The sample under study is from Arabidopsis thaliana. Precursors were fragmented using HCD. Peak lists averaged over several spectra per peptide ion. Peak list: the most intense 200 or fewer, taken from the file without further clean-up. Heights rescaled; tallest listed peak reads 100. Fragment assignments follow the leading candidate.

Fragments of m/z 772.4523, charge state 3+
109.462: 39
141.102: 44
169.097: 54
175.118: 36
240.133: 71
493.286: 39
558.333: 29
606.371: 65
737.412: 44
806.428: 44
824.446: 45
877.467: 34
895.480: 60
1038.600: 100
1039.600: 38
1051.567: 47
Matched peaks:
| m/z | ion |
|---|---|
| 175.118 | y1+ |
| 558.333 | y5+ |
| 1038.600 | y10+ |
| 493.286 | b2+ |
| 606.371 | b3+ |
| 737.412 | b4+ |
| 824.446 | b5+ |
| 895.480 | b6+ |
| 1051.567 | b8+ |
| 806.428 | b5-H2O+ |
| 877.467 | b6-H2O+ |
| 141.102 | internal-PA-CO |
| 169.097 | internal-PA |
| 240.133 | internal-PAA |
| 1039.600 | y10+ iso1 |
Likeliest peptide: [iTRAQ8plex]-TSIMSAVGLLPAALQGINVR (confidence 90%)
Modifications: an iTRAQ 8-plex tag on the N-terminus
Explained intensity: 95%
Backbone bonds with an ion: 9 of 19
Protein: Glucose-6-phosphate isomerase 1, chloroplastic (PGI1, Q8H103)
Location: 309-328
Species: Arabidopsis thaliana
Order taken from the database: T1-S2, V7-G8, P11-Q15, G16-V19